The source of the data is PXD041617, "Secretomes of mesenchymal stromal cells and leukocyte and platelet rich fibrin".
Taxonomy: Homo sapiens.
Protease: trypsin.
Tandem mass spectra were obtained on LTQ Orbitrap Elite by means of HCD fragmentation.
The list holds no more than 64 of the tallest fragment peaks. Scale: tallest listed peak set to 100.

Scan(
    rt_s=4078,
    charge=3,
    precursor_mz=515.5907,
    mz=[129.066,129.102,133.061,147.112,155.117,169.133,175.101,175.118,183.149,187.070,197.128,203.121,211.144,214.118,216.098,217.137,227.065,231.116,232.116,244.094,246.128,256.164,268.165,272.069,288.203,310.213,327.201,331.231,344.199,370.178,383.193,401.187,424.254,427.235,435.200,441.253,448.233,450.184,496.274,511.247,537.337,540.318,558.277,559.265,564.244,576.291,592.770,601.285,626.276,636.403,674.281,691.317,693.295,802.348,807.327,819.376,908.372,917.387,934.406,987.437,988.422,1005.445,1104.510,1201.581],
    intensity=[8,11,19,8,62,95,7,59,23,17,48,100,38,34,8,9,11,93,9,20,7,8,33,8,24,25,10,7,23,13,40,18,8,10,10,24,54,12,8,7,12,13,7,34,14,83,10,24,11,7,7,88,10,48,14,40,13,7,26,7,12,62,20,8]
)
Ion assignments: 169.133 (int PV-CO), 175.118 (y1), 183.149 (int LP-CO), 187.070 (int AD), 197.128 (int PV), 203.121 (a2), 211.144 (int LP), 216.098 (int DQ-CO), 231.116 (b2), 244.094 (int DQ), 268.165 (int PVA), 288.203 (y2), 310.213 (int LPV), 344.199 (b3), 383.193 (int PVAD), 401.187 (y6-H2O²⁺), 441.253 (b4), 448.233 (y3), 511.247 (int PVADQ), 540.318 (b5), 559.265 (y4-NH3), 576.291 (y4), 592.770 (y10-NH3²⁺), 601.285 (y10²⁺), 626.276 (int PVADQD), 691.317 (y5), 802.348 (y6-NH3), 819.376 (y6), 917.387 (y7-NH3), 934.406 (y7), 987.437 (y8-H2O), 988.422 (y8-NH3), 1005.445 (y8), 1104.510 (y9)
Candidate peptides: {"VMLPVADQDQC[Carbamidomethyl]IR": "confident, 99%"}
Theoretical neutral mass: 1543.7487 Da
Intensity explained: 77%
From protein: Haptoglobin (HP, P00738)
Neutral mass: 1543.750 Da
Peptide ends: one end was not made by the enzyme